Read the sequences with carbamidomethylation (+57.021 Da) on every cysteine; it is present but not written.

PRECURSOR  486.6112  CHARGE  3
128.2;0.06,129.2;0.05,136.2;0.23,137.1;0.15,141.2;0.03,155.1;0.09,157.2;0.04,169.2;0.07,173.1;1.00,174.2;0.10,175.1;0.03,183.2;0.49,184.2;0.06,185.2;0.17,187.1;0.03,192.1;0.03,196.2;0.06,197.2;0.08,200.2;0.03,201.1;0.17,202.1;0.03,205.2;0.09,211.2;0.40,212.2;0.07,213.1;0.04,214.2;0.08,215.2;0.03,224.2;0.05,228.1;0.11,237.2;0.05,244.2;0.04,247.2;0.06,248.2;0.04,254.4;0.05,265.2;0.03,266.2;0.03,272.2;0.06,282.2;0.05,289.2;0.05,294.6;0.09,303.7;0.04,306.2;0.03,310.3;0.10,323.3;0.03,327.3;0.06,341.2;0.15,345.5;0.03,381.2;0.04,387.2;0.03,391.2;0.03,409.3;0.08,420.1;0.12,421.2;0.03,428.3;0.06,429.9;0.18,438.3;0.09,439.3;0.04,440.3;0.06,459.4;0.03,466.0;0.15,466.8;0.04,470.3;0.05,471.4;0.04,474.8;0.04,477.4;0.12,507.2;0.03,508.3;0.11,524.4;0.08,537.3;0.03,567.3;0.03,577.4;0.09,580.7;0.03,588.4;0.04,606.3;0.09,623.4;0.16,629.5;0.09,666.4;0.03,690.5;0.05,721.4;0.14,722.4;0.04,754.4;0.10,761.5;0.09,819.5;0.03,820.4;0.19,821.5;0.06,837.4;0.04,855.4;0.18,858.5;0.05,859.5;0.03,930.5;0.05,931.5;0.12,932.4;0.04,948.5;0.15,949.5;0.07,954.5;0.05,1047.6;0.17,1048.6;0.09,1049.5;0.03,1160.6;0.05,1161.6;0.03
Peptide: SLPLVQVDEK[Label:13C(6)15N(2)]GEK[Label:13C(6)15N(2)] (almost certain, 99%)
Modifications: a heavy SILAC label on K10 and a heavy SILAC label on K13
Cleavages seen: 10 of 12
From protein: La-related protein 4B (LARP4B, Q92615)
Residues: 216-228
Neutral mass: 1456.812 Da
Order not shown by the fragments: S1-L2, G11-E12
Ions assigned: y1 = 155.1; a2 = 173.1; b2-H2O = 183.2; b2 = 201.1; y2-H2O = 266.2; y3 = 341.2; y11+++ = 420.1; y8++ = 474.8; y4 = 477.4; y9++ = 524.4; y5 = 606.3; y11++ = 629.5; y6 = 721.4; y6 iso1 = 722.4; y7 = 820.4; y7 iso1 = 821.5; y8-NH3 = 931.5; y8-NH3 iso1 = 932.4; y8 = 948.5; y8 iso1 = 949.5; y9 = 1047.6; y9 iso1 = 1048.6; y10 = 1160.6; y10 iso1 = 1161.6

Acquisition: The material is from Homo sapiens. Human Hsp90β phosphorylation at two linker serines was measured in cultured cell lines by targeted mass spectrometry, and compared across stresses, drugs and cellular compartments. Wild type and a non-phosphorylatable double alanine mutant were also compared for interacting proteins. The experiment used Orbitrap Fusion as its mass spectrometer. Low-resolution MS/MS; allow 0.5 m/z on fragment masses.